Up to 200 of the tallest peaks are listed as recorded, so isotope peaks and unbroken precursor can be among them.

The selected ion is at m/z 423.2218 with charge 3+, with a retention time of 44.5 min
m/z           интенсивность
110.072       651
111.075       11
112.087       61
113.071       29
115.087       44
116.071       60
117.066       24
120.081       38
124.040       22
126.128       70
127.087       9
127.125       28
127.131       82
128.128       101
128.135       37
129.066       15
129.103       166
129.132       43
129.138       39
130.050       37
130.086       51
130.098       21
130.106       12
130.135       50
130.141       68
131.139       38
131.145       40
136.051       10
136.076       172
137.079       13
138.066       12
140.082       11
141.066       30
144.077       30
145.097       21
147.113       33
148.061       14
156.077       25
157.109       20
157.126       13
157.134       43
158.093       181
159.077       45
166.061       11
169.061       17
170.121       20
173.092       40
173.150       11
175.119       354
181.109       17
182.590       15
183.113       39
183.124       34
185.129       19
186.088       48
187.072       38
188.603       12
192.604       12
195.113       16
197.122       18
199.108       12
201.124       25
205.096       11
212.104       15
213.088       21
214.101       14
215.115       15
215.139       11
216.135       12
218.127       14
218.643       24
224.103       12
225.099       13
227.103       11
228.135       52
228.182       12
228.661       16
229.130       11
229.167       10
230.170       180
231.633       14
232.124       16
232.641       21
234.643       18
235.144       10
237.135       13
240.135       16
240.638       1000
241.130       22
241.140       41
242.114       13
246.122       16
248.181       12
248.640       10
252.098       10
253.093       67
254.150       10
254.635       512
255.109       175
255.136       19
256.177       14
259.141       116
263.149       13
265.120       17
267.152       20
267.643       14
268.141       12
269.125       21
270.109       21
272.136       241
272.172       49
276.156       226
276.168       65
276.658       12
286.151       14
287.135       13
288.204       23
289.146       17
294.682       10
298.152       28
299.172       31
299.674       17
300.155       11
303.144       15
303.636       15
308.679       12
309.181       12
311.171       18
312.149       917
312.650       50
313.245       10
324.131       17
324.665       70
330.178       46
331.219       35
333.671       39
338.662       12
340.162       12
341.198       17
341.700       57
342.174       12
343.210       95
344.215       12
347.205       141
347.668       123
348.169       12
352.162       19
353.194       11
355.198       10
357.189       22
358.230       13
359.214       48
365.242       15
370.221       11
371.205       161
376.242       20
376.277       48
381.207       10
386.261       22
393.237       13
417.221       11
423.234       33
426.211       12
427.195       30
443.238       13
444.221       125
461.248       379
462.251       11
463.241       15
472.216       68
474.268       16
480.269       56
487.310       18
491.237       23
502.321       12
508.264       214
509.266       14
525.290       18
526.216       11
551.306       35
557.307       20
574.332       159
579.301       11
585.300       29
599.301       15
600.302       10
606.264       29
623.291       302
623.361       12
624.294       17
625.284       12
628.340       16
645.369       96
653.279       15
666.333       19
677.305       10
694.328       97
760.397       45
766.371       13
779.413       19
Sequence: DRVHDALNATR, 99%
Precursor error: +0.5 ppm
Intensity explained: 62%
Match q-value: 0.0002
Source protein: Heat shock protein 60A (Hsp60A, O02649)
Residues: 415-425
Organism: Drosophila melanogaster
Precursor neutral mass: 1266.644 Da
Fragment ions:
312.149 b5^2+
110.072 immonium H
254.635 b4^2+
461.248 y4
175.119 y1
623.291 b5
272.136 b2
508.264 b4
158.093 y1-NH3
255.109 b2-NH3
371.205 b3
574.332 y5
347.205 y3
444.221 y4-NH3
347.668 b6^2+
259.141 y2-NH3
128.128 reporter ion
694.328 b6
645.369 y6
343.210 a3
127.131 reporter ion
126.128 reporter ion
130.141 reporter ion
253.093 int HD
276.168 y2
112.087 immonium R-NH3
480.269 a4
228.135 int LN
130.135 reporter ion
312.650 b5^2+ isotope
186.088 int NA
330.178 y3-NH3
760.397 y7
159.077 int DA-CO
129.132 reporter ion
157.134 int AL-CO
173.092 int AT
131.145 reporter ion
129.138 reporter ion
187.072 int DA
131.139 reporter ion
128.135 reporter ion
299.172 int ALN
606.264 b5-NH3
127.125 reporter ion
491.237 b4-NH3
269.125 int NAT-H2O
145.097 int AT-CO
557.307 y5-NH3
157.109 y1-H2O
352.162 int VHD
666.333 a6
255.136 b4^2+ isotope
185.129 int AL
624.294 b5 isotope
324.131 int HDA
628.340 y6-NH3
246.122 b4-NH3^2+
303.144 b5-H2O^2+
303.636 b5-NH3^2+
509.266 b4 isotope
256.177 int RV
287.135 int NAT
237.135 int VH
225.099 int HD-CO
393.237 int RVH
443.238 y4-H2O
338.662 b6-H2O^2+
228.182 int RV-CO
348.169 b6^2+ isotope
344.215 a3 isotope
417.221 parent-H2O^3+
111.075 immonium H isotope
353.194 b3-H2O
462.251 y4 isotope
300.155 int DAL
677.305 b6-NH3

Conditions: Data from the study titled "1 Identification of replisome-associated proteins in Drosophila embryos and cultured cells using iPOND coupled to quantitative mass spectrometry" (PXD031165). Sample organism: Drosophila melanogaster. Sample details: extract: iPOND streptavidin pull-down of EdU-labelled nascent chromatin; multiplexed conditions: EdU pulse and thymidine chase replicates. The protein sample was treated with trypsin for digestion. The technique used to fragment the peptides was HCD.